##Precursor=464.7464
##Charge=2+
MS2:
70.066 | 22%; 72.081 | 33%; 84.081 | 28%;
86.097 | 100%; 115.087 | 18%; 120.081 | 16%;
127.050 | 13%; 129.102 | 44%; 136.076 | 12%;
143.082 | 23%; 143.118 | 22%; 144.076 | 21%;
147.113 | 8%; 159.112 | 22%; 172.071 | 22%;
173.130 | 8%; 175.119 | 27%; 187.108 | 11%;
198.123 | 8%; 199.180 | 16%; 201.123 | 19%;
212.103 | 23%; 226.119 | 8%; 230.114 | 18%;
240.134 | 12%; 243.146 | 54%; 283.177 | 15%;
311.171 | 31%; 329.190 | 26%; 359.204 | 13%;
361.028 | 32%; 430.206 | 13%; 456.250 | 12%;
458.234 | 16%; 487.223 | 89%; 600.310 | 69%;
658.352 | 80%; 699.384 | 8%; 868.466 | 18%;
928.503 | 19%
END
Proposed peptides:
  (+57.02)-NVTVEGPR: 0.90
Mods: carbamidomethylation on the N-terminus | Molecular formula: C38H65N13O14 | Monoisotopic mass: 927.4774 Da | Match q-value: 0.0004 | From protein: Large ribosomal subunit protein uL6 alpha-beta domain-containing protein (BJF96_g2285, A0A2J8ETP8) | Protein positions: 24-31 | Observed mass: 927.478 Da | Residues whose order the peaks leave open: T3-V4, G6-P7
Explained peaks:
70.066: P immonium
72.081: V immonium
144.076: a1+
172.071: b1+
175.119: y1+
243.146: a2+
329.190: y3+
458.234: y4+
658.352: y6+

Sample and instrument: The sample was prepared from Verticillium dahliae JR2. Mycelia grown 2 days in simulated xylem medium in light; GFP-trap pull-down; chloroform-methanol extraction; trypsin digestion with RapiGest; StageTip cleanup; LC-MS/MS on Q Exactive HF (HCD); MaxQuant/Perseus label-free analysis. The sample: strain: JR2; material: mycelium; medium: simulated xylem medium; time: 2 days; extract: GFP pull-down eluate. Proteins were digested with trypsin. The experiment used Q Exactive HF as its mass spectrometer. Peaks come from MaxQuant's processed lists, in which most multiply charged fragments are given as 1+.